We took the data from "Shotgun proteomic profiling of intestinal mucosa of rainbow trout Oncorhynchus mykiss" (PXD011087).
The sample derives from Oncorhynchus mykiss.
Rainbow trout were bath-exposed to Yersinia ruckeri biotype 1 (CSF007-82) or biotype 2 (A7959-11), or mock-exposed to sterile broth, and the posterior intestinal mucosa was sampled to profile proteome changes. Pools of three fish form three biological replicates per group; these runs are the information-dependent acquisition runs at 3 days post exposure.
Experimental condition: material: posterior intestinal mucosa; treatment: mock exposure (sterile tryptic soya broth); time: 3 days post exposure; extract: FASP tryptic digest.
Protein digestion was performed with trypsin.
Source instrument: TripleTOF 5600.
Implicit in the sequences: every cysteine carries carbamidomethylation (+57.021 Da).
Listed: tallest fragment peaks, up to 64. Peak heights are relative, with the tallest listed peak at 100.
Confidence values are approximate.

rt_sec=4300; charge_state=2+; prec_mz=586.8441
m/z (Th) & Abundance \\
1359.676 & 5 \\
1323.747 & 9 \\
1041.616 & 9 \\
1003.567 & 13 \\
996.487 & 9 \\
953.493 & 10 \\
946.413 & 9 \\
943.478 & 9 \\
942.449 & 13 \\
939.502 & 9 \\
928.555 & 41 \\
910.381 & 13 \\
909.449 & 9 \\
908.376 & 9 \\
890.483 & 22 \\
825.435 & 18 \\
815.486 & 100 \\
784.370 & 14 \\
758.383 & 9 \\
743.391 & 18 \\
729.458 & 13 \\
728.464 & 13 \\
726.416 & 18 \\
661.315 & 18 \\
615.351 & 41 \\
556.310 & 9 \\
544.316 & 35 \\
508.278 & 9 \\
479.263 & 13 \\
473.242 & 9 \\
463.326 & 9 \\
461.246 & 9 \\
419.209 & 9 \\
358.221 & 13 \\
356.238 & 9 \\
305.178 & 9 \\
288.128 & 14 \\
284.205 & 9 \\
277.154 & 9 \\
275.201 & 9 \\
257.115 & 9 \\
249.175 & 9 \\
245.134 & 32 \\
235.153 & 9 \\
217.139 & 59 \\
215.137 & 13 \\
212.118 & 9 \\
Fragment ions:
544.316,y5
615.351,y6 +A
815.486,y8 +SL
928.555,y9 +L
245.134,b2 +ML
358.221,b3 +L
217.139,a2
Sequences that fit: {"MLLSLAQALGR": "very likely, 90%"}
Mods: none; Calculated mass: 1171.6747 Da; Precursor mass error: -0.9 ppm; Explained intensity: 42%